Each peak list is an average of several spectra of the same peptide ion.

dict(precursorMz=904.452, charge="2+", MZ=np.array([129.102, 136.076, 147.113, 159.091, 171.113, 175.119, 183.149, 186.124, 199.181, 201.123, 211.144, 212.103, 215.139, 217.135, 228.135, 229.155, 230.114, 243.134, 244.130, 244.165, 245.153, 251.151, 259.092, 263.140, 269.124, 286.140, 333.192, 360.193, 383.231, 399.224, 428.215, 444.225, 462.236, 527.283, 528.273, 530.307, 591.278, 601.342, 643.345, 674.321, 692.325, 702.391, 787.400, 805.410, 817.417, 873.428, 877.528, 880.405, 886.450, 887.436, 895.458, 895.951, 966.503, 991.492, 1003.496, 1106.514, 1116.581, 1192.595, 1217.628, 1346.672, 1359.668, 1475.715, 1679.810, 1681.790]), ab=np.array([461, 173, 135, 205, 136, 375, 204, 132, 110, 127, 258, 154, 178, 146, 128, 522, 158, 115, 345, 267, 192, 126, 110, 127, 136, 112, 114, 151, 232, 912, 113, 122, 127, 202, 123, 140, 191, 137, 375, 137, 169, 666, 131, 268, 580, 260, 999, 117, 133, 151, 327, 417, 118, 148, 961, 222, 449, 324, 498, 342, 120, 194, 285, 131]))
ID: KGFEETLWDTANQLR [0.99]
Chemical formula: C80H122N22O26; Theoretical neutral mass: 1806.8901 Da; Cleavages seen: 12 of 14
Peak labels: y8 at 1003.496, y6 at 702.391, y7 at 817.417, y10 at 1217.628, y9 at 1116.581, y1 at 175.119, y11 at 1346.672, y14 at 1679.810, b7 at 805.410, b9 at 1106.514, W immonium at 159.091, y12 at 1475.715, b5 at 591.278, internal TL at 215.139, b6 at 692.325, b8 at 991.492, y4 at 530.307, y5 at 601.342, b6-H2O at 674.321, b2 at 186.124, b7-H2O at 787.400, b4 at 462.236, b4-H2O at 444.225, b3 at 333.192, internal EE at 259.092

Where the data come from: Taxonomy: Escherichia coli. Fragmentation technique: HCD.